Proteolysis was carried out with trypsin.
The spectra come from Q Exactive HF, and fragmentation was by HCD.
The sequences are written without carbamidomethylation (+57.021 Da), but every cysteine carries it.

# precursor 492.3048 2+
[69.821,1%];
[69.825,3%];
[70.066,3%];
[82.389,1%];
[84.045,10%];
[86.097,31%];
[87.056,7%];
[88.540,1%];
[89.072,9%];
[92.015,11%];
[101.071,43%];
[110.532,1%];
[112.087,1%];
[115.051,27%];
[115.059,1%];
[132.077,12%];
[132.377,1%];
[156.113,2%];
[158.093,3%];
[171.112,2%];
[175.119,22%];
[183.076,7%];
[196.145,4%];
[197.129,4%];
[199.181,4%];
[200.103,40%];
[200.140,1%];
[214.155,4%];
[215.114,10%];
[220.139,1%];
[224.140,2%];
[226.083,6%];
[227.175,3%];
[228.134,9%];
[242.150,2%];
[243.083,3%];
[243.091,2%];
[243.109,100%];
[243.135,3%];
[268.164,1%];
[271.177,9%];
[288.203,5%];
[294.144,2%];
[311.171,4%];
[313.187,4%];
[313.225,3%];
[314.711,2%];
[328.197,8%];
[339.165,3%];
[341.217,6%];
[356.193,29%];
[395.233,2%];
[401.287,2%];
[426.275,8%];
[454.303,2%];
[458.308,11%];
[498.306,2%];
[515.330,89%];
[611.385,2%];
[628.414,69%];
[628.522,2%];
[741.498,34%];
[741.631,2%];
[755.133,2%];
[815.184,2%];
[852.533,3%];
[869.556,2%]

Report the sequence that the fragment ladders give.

With m/z 492.3048 and charge 2+, the precursor has a neutral mass of 982.595 Da.

y series | from C-terminus | start H2O + H+ (19.018):
y1 175.119: +156.101 = R
y2 288.203: +113.084 = L/I
y3 401.287: +113.084 = L/I
y4 458.308: +57.021 = G
y5 515.330: +57.022 = G
y6 628.414: +113.084 = L/I
y7 741.498: +113.084 = L/I
y8 869.556: +128.058 = Q
MH+ minus the last y ion: 114.05 = possibly N, or G + G

b ladder (N-terminus first), start = proton (1.007):
b 115.051: +114.044 = possibly N, or G + G
b 243.109: +128.058 = Q
b 356.193: +113.084 = L/I

So far the sequence reads [114.044 Da]QLLGGLLR, with masses in place of the unread parts. Any L could be I.

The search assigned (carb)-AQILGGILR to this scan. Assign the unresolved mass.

(carb)-A weighs 114.043, for the gap of 114.044.
The whole peptide comes to 982.592 Da, against 982.595 measured.

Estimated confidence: 0.90
Explained peaks:
y1: 175.12
y2: 288.20
y3: 401.29
y4: 458.31
y5: 515.33
y6: 628.41
y6²⁺: 314.71
y7: 741.50
y8: 869.56
b1: 115.05
b2: 243.11
b3: 356.19
y1-NH3: 158.09
y2-NH3: 271.18
y5-NH3: 498.31
y6-NH3: 611.39
y8-NH3: 852.53
b2-NH3: 226.08
b3-NH3: 339.17
a1: 87.06
a2: 215.11
a3: 328.20
int LG: 171.11
int IL-CO: 199.18
int QI-CO: 214.16
int IL: 227.18
int LGG: 228.13
int QI: 242.15
int ILGG: 341.22
Imm-Q-NH3: 84.05
Imm-L/I: 86.10
Imm-Q: 101.07
Imm-R-NH3: 112.09